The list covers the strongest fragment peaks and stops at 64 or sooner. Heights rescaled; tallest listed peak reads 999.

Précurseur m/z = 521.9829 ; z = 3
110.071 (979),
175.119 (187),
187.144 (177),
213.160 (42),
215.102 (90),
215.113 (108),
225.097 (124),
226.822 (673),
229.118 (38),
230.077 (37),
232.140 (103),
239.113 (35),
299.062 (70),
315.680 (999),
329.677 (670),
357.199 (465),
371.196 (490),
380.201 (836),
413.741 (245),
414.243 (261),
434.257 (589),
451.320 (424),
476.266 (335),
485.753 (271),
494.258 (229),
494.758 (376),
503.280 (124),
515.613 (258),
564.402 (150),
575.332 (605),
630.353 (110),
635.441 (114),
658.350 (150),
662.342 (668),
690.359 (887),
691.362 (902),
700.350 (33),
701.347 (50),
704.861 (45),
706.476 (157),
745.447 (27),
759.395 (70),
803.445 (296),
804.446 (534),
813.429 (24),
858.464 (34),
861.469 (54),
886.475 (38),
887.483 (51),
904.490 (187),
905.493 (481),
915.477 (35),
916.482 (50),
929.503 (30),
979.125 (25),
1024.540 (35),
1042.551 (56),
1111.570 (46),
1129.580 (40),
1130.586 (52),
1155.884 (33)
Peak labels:
| m/z | ion |
|---|---|
| 451.320 | y1 |
| 564.402 | y2 |
| 635.441 | y3 |
| 662.342 | b3 |
| 706.476 | y4 |
| 759.395 | b4 |
| 858.464 | b5 |
| 929.503 | b6 |
Best candidate: [TMTpro]-QNDPVAALK[TMTpro] [90%]
Chemical formula: C57[13C]14H120N14[15N]4O20
Theoretical neutral mass: 1562.9277 Da
Precursor error: -0.6 ppm
Matched intensity: 11%
Cleavages seen: 6 of 8
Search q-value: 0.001
Source protein: Putative soluble lytic transglycosylase (mltE, Q6MNV6)
Taxon: Bdellovibrio bacteriovorus
Apparently also in the isolation window: [TMTpro]-ESHTIDVLMGR (3+, m/z 521.28): y1 175.119, y2 232.140, y4 476.266, y5 575.332, b3 658.350, y6 690.359, y7 803.445, y8 904.490

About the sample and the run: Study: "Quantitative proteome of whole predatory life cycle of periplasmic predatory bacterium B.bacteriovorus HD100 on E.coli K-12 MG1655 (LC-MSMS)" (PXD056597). The sample analysed here came from Bdellovibrio bacteriovorus HD100. Conditions of this sample: strain: HD100 and K-12 MG1655; material: cell pellet; genotype: wild type; medium: Ca/HEPES buffer. Proteins were cut into peptides with trypsin. Instrument | Orbitrap Fusion Lumos.